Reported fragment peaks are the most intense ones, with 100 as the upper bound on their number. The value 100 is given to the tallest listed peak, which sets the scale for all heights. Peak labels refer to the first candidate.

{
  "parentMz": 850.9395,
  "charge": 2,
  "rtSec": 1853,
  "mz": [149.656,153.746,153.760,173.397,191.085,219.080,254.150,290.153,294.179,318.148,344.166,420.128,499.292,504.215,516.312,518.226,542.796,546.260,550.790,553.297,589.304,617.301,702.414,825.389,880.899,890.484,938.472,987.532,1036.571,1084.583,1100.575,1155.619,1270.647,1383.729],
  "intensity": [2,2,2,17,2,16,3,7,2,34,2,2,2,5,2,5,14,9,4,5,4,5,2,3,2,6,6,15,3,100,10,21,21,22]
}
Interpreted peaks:
- 516.312: y4
- 702.414: y6 +SV
- 890.484: y8 +GM
- 987.532: y9 +P
- 1084.583: y10 +P
- 542.796: y10²⁺
- 1155.619: y11 +A
- 1270.647: y12 +D
- 1383.729: y13 +L
- 219.080: b2 +M(+15.99)A
- 318.148: b3 +V
- 546.260: b5 +LD
- 617.301: b6 +A
- 499.292: y4-NH3
- 254.150: b3-CH4SO
- 553.297: b6-CH4SO
- 191.085: a2
- 290.153: a3
- 589.304: a6
Candidates, best first:
1. M(+15.99)AVLDAPPGMSVQQIK (confidence 99%)
Theoretical neutral mass: 1699.8637 Da; Precursor mass error: +0.4 ppm; Intensity explained: 81%; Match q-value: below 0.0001; From protein: Phage tail sheath protein (FEAC_28460, A0A0D8FR14); Residues: 285-300; Organism: Ferrimicrobium acidiphilum; Measured neutral mass: 1699.864 Da

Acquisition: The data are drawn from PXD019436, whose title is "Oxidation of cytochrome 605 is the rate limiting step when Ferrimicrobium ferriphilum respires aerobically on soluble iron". Species sampled: Ferrimicrobium acidiphilum DSM 19497. The sample was digested using trypsin. Note that the data were acquired on Orbitrap Fusion with HCD fragmentation.